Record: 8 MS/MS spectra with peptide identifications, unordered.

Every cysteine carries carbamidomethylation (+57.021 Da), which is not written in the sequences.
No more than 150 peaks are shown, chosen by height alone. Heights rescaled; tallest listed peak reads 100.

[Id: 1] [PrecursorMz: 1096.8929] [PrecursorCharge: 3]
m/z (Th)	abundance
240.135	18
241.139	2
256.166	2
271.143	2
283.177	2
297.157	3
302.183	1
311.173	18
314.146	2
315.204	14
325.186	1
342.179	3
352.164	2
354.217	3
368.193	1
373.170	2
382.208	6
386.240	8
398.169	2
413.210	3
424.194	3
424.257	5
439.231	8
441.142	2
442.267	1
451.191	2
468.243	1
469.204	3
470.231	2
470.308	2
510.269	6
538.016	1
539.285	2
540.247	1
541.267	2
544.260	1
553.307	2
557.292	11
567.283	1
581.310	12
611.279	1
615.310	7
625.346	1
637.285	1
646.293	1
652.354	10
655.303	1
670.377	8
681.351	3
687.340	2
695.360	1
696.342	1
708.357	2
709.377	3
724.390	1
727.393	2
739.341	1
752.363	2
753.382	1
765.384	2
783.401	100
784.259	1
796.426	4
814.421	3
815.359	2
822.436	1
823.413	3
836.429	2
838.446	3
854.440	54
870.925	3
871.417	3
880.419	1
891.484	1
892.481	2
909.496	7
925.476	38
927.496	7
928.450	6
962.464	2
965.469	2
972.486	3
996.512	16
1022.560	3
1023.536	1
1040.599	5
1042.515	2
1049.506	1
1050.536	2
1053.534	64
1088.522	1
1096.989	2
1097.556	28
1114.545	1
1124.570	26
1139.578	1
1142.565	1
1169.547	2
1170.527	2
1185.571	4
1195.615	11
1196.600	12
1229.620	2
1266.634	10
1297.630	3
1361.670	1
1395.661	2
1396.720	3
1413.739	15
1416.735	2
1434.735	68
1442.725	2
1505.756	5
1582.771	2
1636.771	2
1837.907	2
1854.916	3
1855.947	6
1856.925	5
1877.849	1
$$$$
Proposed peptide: ALASVDIGSLICNVGAGGGAAPAAAAGAAAPAGGDAPAK (99%)
Explained intensity: 72%; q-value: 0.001; Source protein: Large ribosomal subunit protein P1 (rplp1, Q6P5K5); Precursor neutral mass: 3287.657 Da
Labelled peaks: y3 (315.204); y4 (386.240); y7 (615.310); y9 (783.401); y10 (854.440); y11 (925.476); y12 (996.512); y13 (1053.534); y14 (1124.570); y15 (1195.615); y16 (1266.634); y18 (1434.735); y19 (1505.756); y19++ (753.382); b3 (256.166); b5 (442.267); b6 (557.292); b7 (670.377); b8 (727.393); b11 (1040.599); b14 (1413.739); y6-NH3 (541.267); y9-H2O (765.384); y10-H2O (836.429); y18-H2O (1416.735); y30-NH3++ (1229.620); b4-H2O (325.186); b5-H2O (424.257); b6-H2O (539.285); b9-H2O (796.426); b10-H2O (909.496); b14-NH3 (1396.720); b21-NH3 (1837.907); internal-AAP (240.135); internal-GAAP (297.157); internal-AAPA (311.173); internal-NVGA (342.179); internal-ASVD (373.170); internal-PAAAA (382.208); internal-PAGGD (398.169); internal-PAAAAG (439.231); internal-PAGGDA (469.204); internal-AAP isotope (241.139)

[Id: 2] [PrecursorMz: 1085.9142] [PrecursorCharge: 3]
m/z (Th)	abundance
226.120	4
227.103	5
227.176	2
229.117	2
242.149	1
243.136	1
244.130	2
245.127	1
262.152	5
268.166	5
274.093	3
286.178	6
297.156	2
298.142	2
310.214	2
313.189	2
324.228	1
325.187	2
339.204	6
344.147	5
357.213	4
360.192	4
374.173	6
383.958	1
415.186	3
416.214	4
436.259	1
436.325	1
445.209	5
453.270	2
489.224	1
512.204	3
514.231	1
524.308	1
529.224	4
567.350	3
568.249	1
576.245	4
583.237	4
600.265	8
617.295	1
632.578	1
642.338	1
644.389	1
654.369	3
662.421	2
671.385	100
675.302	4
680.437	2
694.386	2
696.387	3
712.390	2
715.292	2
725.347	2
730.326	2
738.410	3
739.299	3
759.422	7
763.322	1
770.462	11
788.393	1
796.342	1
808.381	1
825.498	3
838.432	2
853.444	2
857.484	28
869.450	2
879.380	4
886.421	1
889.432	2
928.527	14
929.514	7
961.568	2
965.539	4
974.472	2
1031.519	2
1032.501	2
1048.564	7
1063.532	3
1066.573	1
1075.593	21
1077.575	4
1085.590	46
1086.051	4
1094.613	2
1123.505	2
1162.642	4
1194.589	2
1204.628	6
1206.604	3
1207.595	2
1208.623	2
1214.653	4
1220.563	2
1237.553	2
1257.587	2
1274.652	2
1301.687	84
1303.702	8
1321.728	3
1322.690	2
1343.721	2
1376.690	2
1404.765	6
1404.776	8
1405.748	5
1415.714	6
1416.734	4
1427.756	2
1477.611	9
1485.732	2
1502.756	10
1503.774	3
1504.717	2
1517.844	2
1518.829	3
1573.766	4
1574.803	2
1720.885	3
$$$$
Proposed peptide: IATAPLIEAVDNLTIFASNPEFASVPAQISR (99%)
Explained intensity: 61%; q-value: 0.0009; Source protein: Talin-2 isoform X1 (tln2a, A0A8M3B183); Precursor neutral mass: 3254.721 Da
Labelled peaks: y2 (262.152); y6 (671.385); y7 (770.462); y8 (857.484); y9 (928.527); y10 (1075.593); y11 (1204.628); y12 (1301.687); y13 (1415.714); y14 (1502.756); y15 (1573.766); y16 (1720.885); b3 (286.178); b4 (357.213); b6 (567.350); b7 (680.437); b11 (1094.613); b13 (1321.728); y2-NH3 (245.127); y6-NH3 (654.369); y12-H2O++ (642.338); y14-NH3 (1485.732); b3-H2O (268.166); b4-H2O (339.204); b5-H2O (436.259); b7-H2O (662.421); b10-H2O (961.568); b13-H2O (1303.702); b14-H2O (1404.776); b14-NH3 (1405.748); b15-H2O (1517.844); b15-NH3 (1518.829); internal-ATA-H2O (226.120); internal-PE (227.103); internal-LI (227.176); internal-QI (242.149); internal-IE (243.136); internal-ATA (244.130); internal-PAQ (297.156); internal-AQI (313.189); internal-PLI (324.228); internal-PEF (374.173); internal-EAVD (415.186); internal-PEFA (445.209); internal-PLIE (453.270); internal-PLIEA (524.308)

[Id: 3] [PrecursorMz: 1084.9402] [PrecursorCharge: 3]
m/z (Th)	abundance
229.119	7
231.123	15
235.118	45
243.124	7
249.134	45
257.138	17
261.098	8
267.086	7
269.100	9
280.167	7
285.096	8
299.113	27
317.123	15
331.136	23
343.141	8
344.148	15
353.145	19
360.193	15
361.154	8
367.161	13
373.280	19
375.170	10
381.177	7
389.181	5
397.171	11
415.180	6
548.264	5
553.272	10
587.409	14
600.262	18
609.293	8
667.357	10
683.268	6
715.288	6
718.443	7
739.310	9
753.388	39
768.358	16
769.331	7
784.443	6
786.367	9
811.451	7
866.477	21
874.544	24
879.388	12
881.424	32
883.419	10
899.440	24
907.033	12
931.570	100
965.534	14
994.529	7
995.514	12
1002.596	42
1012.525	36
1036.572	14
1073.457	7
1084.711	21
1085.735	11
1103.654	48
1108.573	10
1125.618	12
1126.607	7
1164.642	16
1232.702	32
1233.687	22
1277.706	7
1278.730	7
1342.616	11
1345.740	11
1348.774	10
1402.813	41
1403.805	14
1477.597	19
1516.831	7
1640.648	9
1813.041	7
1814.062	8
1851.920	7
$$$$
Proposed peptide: SENVQDLLLLDVTPLSLGIETAGGVMTILIK (90%)
Explained intensity: 43%; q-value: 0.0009; Source protein: Heat shock cognate 71 kDa protein (hspa8b, F1R9V3); Precursor neutral mass: 3251.799 Da
Labelled peaks: y3 (373.280); y5 (587.409); y6 (718.443); y8 (874.544); y9 (931.570); y10 (1002.596); y11 (1103.654); y12 (1232.702); y14 (1402.813); y18 (1813.041); y18++ (907.033); b7 (786.367); b8 (899.440); b9 (1012.525); b10 (1125.618); b7-H2O (768.358); b7-NH3 (769.331); b8-H2O (881.424); b9-H2O (994.529); b9-NH3 (995.514); b10-NH3 (1108.573); internal-DL (229.119); y14 isotope (1403.805)

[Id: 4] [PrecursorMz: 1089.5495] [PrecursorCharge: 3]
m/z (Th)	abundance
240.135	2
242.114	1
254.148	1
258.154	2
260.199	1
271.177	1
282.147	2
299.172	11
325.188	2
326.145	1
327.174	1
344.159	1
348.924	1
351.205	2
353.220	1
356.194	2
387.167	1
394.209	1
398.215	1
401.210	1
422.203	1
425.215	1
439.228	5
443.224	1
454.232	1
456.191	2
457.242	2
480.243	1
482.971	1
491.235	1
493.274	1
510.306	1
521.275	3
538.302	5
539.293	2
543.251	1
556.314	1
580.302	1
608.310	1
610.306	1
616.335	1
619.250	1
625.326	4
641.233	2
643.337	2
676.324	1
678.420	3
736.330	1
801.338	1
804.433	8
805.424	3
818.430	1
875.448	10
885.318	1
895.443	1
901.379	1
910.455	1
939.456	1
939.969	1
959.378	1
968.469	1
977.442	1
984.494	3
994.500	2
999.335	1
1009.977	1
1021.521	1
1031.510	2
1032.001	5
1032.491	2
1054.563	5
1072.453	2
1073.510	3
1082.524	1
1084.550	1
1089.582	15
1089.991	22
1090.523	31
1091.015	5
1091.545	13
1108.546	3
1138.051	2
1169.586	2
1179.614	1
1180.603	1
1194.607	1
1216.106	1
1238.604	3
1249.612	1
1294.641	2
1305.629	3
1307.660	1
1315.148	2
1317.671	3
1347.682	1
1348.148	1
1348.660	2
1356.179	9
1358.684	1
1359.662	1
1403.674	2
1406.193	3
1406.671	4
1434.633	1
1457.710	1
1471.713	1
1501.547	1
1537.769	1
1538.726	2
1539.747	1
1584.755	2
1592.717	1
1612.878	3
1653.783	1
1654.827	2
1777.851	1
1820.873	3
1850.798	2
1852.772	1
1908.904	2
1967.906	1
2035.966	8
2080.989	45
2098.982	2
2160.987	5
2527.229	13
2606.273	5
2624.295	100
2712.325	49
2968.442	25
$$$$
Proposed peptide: NAIGTVSPPSQSSGYVVIRDESFAPNIEFGK (90%)
Explained intensity: 41%; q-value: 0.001; Source protein: Titin isoform X1 (ttn.1, A0AC58GHJ4); Precursor neutral mass: 3265.627 Da
Labelled peaks: y3 (351.205); y4 (480.243); y7 (804.433); y8 (875.448); y11 (1238.604); y23 (2527.229); y24 (2624.295); y25++ (1356.179); y28 (2968.442); b3 (299.172); b4 (356.194); b5 (457.242); b6 (556.314); b7 (643.337); y7-NH3++ (394.209); y10-H2O (1091.545); y24-H2O (2606.273); y25-NH3++ (1347.682); b3-NH3 (282.147); b5-H2O (439.228); b6-H2O (538.302); b6-NH3 (539.293); b7-H2O (625.326); a3 (271.177); internal-PNI (325.188); internal-PNIE (454.232)

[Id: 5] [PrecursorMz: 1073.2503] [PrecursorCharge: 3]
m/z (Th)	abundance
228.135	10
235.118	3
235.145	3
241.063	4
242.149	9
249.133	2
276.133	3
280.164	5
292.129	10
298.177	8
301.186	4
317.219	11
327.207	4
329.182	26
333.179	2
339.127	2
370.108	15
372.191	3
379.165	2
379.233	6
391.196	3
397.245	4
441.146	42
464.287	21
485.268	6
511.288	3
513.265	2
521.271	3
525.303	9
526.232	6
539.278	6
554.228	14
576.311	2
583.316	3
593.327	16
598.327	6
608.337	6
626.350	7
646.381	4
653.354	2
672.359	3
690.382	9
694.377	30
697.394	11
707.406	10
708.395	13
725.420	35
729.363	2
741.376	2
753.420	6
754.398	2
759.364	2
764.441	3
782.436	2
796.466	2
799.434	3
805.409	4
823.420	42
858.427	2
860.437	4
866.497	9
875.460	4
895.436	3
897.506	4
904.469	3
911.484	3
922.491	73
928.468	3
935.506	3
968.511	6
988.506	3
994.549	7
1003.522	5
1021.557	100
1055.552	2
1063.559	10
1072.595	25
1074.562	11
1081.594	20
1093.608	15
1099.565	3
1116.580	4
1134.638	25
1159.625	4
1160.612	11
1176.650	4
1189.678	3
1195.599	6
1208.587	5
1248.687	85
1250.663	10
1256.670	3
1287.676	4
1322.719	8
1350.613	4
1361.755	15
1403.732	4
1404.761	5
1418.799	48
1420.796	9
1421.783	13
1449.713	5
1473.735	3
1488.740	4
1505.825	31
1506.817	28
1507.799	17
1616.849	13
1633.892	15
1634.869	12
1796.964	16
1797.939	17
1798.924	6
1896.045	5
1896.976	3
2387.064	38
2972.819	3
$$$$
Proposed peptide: TNLPVTVGEGLIQVYQSGINIVVETEFGLK (99%)
Explained intensity: 65%; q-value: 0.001; Source protein: IgGFc-binding protein (si:dkey-65b12.6, A0A8M6YYG1); Precursor neutral mass: 3216.729 Da
Labelled peaks: y3 (317.219); y4 (464.287); y5 (593.327); y6 (694.377); y7 (823.420); y8 (922.491); y9 (1021.557); y9++ (511.288); y10 (1134.638); y11 (1248.687); y12 (1361.755); y13 (1418.799); y14 (1505.825); y14++ (753.420); y15 (1633.892); y16 (1796.964); y17 (1896.045); b3 (329.182); b5 (525.303); b6 (626.350); b7 (725.420); b8 (782.436); b9 (911.484); b10 (968.511); b11 (1081.594); b13 (1322.719); b14 (1421.783); y5-NH3 (576.311); y7-H2O (805.409); y8-H2O (904.469); y15-NH3 (1616.849); y18-H2O++ (1003.522); y24-H2O++ (1287.676); b6-H2O (608.337); b7-H2O (707.406); b7-NH3 (708.395); b8-H2O (764.441); b11-H2O (1063.559); b12-H2O (1176.650); b14-NH3 (1404.761); a3 (301.186); internal-NL (228.135); internal-IQ (242.149); internal-PVT-H2O (280.164); internal-YQ (292.129); internal-PVT (298.177); internal-SGIN (372.191); internal-YQS (379.165); internal-QVY (391.196); internal-PVTV (397.245); y14 isotope (1506.817)

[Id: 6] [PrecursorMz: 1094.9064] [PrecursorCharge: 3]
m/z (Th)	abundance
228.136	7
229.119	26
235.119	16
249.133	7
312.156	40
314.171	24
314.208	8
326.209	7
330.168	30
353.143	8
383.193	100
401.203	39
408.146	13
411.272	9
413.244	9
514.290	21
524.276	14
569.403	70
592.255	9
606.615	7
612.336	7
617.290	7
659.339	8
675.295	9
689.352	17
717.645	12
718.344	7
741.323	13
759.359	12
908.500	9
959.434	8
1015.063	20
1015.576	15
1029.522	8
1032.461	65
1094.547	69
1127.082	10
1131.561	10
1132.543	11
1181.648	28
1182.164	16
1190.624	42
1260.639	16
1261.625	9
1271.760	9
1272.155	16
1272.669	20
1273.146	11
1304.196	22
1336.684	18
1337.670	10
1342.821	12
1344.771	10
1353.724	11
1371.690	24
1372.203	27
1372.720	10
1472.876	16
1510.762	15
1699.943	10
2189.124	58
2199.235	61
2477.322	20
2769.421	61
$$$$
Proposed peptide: DLTALYEDYGITLDDLEASLM(+15.99)NLKPVLLK (90%)
Explained intensity: 44%; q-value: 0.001; Source protein: Apolipoprotein Bb, tandem duplicate 1 isoform X1 (apobb.1, A0A8M2B7H0); Precursor neutral mass: 3281.697 Da
Labelled peaks: y5 (569.403); y11 (1271.760); y12 (1342.821); y15 (1699.943); y18++ (1015.063); y20 (2199.235); y21++ (1181.648); y22 (2477.322); y24 (2769.421); b2 (229.119); b3 (330.168); b4 (401.203); b5 (514.290); b3-H2O (312.156); b4-H2O (383.193); b6-H2O (659.339); internal-NL (228.136); internal-LEA (314.171)

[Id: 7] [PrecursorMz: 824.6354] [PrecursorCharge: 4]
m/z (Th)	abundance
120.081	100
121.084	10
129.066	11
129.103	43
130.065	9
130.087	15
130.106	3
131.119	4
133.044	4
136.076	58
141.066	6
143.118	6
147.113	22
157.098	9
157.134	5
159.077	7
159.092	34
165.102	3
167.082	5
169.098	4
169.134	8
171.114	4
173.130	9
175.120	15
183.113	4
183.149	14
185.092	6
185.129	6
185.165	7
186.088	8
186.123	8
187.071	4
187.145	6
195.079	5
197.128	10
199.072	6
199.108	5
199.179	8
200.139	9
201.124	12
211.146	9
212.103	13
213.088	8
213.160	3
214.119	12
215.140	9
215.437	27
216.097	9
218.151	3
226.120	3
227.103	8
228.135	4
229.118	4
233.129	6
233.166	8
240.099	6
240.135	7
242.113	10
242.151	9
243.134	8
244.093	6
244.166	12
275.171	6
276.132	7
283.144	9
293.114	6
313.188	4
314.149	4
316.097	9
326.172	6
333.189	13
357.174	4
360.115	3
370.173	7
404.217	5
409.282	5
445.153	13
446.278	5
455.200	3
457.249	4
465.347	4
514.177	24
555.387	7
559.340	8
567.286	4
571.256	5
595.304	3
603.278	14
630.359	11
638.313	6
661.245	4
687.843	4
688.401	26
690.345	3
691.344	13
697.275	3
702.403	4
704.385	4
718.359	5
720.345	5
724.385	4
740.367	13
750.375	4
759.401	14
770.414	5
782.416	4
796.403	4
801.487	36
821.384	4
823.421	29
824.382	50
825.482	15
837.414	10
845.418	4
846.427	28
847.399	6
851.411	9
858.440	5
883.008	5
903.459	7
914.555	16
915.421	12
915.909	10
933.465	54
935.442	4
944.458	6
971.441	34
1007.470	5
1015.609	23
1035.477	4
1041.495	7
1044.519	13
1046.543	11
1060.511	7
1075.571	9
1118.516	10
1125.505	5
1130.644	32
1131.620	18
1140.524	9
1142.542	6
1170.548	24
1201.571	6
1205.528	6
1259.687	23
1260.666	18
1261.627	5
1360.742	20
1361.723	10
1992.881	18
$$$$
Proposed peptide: AKVDEFPLCAHMVSDEYEQLSSEALEAAR (90%)
Explained intensity: 23%; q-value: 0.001; Source protein: Large ribosomal subunit protein uL16 (rpl10, Q7ZV96); Precursor neutral mass: 3294.512 Da
Labelled peaks: y1 (175.120); y6 (630.359); y7 (759.401); y8 (846.427); y9 (933.465); y10 (1046.543); y20++ (1118.516); b2 (200.139); b6 (690.345); b9 (1060.511); b16++ (915.421); b17 (1992.881); b19++ (1125.505); y15-NH3++ (847.399); b2-NH3 (183.113); b4-NH3++ (199.108); F immonium (120.081); C(cam) immonium (133.044); Y immonium (136.076); F immonium isotope (121.084)

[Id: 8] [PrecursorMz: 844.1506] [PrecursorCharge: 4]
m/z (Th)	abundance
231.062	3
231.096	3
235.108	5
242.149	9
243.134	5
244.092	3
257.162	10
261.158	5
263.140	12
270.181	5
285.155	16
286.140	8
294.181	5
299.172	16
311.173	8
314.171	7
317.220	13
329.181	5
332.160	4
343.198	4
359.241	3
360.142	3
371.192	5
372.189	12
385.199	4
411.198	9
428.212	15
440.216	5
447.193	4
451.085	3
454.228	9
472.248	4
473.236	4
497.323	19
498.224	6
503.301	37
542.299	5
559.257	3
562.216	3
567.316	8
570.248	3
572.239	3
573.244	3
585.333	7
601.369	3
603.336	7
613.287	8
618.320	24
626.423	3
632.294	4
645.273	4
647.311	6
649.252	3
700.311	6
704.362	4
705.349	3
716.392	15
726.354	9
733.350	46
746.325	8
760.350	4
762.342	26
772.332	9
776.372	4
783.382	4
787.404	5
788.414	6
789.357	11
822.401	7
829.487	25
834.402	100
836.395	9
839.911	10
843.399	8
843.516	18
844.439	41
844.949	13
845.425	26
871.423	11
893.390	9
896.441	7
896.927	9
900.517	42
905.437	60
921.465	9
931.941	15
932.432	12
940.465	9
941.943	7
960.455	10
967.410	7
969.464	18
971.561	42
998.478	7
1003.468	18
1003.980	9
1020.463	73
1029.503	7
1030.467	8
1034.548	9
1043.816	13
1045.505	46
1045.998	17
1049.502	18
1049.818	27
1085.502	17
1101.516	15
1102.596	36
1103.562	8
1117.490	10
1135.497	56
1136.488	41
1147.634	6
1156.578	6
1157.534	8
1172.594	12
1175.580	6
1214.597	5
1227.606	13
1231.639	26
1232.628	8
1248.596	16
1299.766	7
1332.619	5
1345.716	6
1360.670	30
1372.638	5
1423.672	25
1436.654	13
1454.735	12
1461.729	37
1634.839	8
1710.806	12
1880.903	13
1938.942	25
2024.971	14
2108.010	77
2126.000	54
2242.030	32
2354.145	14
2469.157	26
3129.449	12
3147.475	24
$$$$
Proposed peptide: NLAEILSDREEIAHSMQSTLDDATDDWGIK (99%)
Explained intensity: 38%; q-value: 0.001; Source protein: Stomatin (stom, A0A0R4IGK4); Precursor neutral mass: 3372.573 Da
Labelled peaks: y3 (317.220); y4 (503.301); y5 (618.320); y6 (733.350); y7 (834.402); y8 (905.437); y9 (1020.463); y10 (1135.497); y11 (1248.596); y13 (1436.654); y28+++ (1049.502); b3 (299.172); b4 (428.212); b13 (1454.735); b15++ (839.911); b17++ (969.464); b18 (2024.971); b19 (2126.000); b21 (2354.145); b22 (2469.157); y10-H2O (1117.490); y12-NH3 (1332.619); y28-NH3 (3129.449); b14-H2O++ (787.404); b16-H2O++ (896.441); b16-NH3++ (896.927); b17-H2O++ (960.455); b19-H2O (2108.010); internal-DD (231.062); internal-EI (243.134); internal-LAE (314.171); internal-LSDR (472.248)

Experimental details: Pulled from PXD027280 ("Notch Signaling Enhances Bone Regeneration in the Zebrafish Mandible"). Sample species: Danio rerio. Digestion protease: trypsin. Measured on Q Exactive HF. Fragments with a clear isotope pattern were recalculated as singly charged ions.